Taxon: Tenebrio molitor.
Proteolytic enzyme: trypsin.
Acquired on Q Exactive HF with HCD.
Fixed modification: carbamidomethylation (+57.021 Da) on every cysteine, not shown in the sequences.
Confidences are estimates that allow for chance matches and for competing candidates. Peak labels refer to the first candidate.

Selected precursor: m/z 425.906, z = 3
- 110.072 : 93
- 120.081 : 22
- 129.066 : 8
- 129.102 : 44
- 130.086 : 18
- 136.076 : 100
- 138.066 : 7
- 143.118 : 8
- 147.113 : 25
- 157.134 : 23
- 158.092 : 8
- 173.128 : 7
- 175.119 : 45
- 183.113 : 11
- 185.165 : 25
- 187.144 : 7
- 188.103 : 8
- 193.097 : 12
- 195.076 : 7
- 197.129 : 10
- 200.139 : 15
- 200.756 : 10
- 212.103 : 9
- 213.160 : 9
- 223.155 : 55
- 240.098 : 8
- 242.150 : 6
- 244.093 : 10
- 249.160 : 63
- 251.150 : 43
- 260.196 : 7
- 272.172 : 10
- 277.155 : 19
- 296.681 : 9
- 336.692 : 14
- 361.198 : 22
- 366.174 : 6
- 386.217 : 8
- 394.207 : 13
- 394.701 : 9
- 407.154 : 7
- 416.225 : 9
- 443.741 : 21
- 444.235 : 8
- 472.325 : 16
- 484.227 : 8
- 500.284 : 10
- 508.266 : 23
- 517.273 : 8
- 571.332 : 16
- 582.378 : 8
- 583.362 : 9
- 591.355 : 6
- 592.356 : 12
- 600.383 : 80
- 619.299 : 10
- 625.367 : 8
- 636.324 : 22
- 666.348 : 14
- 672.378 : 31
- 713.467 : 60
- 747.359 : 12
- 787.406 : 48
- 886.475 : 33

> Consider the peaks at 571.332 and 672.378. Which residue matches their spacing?
Taking the difference yields 101.046, in agreement with threonine (T), residue mass 101.048.

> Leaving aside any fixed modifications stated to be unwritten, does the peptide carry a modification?
Nope.

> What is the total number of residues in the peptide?
11 residues.

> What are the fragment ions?
y1 = 175.119; y2 = 272.172; y3 = 386.217; y5 = 571.332; y6 = 672.378; y6^2 = 336.692; y7 = 787.406; y7^2 = 394.207; y8 = 886.475; y8^2 = 443.741; y9^2 = 500.284; b2 = 277.155; y1-NH3 = 158.092; a2 = 249.160; immonium Y = 136.076

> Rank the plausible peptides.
{"IYIVDTGKNPR": 0.99}